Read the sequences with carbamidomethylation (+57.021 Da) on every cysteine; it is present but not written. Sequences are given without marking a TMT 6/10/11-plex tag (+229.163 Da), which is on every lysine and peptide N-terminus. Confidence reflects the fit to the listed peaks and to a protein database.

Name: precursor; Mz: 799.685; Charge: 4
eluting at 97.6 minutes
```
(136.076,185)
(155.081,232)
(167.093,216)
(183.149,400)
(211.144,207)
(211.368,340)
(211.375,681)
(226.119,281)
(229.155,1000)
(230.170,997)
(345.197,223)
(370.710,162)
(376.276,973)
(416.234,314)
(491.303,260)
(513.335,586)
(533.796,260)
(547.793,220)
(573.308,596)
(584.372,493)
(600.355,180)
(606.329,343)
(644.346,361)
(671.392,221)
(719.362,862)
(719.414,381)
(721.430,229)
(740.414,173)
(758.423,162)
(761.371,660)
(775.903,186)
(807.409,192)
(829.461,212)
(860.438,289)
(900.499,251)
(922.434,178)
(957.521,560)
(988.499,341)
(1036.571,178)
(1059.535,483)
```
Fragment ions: 376.276 -> y1, 513.335 -> y2, 584.372 -> y3, 721.430 -> y4, 1036.571 -> y7, 416.234 -> b2, 600.355 -> b4, 671.392 -> b5, 758.423 -> b6, 829.461 -> b7, 900.499 -> b8, 957.521 -> b9, 547.793 -> b10(2+), 719.362 -> b13(2+), 775.903 -> b14(2+), 740.414 -> b6-18, 155.081 -> int. PG, 183.149 -> int. LP-28, 211.144 -> int. LP, 226.119 -> int. PGA, 230.170 -> intact tag
Best hit: ADALASAAGHLDDLPGALSALSDLHAHK (near certain, 99%)
Formula: C134[13C]8H229N37[15N]2O44
Observed mass: 3194.711 Da
Residues whose order the peaks leave open: A1-D2, A3-L4, L11-D13, P15-L21, S22-L24

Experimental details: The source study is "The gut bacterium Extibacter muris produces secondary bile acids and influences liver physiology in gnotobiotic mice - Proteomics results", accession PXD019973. The sample is from Mus musculus. Mice were colonized from birth with the minimal microbiota Oligo-MM with or without Extibacter muris and fed a low-fat or high-fat diet for eight weeks. Liver proteomes were measured by TMT-labelled untargeted proteomics to assess the effect of E. muris colonization. Conditions of this sample: material: liver. Peptides were generated by digestion with trypsin. The spectra were recorded on Q Exactive HF.